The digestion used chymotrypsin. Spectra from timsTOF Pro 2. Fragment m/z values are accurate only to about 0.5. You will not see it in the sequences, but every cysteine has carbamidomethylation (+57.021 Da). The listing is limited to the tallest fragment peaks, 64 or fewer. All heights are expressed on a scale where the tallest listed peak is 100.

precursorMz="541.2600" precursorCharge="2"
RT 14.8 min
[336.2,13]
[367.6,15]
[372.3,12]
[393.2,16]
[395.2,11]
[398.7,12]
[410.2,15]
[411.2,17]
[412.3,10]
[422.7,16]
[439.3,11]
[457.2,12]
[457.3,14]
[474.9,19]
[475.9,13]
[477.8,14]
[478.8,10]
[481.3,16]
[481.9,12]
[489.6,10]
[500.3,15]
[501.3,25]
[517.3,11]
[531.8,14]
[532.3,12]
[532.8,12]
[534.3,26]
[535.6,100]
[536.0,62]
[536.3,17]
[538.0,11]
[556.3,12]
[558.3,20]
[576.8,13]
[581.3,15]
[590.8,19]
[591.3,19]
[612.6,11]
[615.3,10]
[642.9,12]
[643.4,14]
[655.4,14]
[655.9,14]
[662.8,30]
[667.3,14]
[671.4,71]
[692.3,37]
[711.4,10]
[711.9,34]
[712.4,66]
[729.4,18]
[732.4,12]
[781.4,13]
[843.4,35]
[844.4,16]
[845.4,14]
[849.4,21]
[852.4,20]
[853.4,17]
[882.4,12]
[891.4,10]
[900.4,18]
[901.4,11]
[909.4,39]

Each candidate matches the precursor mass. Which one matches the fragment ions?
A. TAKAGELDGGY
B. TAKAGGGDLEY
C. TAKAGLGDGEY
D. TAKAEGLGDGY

D, i.e. TAKAEGLGDGY. Count of matched b and y ions: 9 for A, 4 for B, 4 for C and 11 for D.

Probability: 0.99
Annotation: 671.4: b7, 909.4: y9, 843.4: b9, 501.3: b5, 558.3: b6, 900.4: b10, 411.2: y4, 844.4: b9 13C, 393.2: y4-H2O, 581.3: y6, 336.2: y3-H2O or b7^2, 781.4: y8, 372.3: b4, 532.3: precursor-H2O^2, 882.4: b10-H2O, 901.4: b10 13C, 711.4: b8-NH3, 891.4: y9-H2O